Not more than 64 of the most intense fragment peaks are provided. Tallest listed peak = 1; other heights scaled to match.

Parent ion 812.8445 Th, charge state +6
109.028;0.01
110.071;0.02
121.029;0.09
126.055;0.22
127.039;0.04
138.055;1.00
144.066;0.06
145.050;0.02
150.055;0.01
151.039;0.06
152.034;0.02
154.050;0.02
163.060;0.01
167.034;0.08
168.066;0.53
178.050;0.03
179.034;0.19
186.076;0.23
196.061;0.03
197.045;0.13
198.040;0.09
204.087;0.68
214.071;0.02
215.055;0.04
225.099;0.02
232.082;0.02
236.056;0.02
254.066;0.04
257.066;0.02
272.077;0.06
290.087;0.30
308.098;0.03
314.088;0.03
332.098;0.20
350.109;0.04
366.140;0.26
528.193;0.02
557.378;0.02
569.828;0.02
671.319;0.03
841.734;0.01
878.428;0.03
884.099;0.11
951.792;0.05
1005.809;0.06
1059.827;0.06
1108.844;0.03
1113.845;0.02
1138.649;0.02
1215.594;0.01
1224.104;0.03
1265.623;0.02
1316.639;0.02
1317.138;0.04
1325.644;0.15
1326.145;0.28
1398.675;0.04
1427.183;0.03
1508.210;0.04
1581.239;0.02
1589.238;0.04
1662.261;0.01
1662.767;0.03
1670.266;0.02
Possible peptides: not identified
Observed mass: 4871.023 Da

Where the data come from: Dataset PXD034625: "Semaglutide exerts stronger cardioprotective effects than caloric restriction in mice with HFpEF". Species: Mus musculus. Recorded for this sample: material: blood plasma. Enzyme used for proteolysis: trypsin. Frag. method: HCD.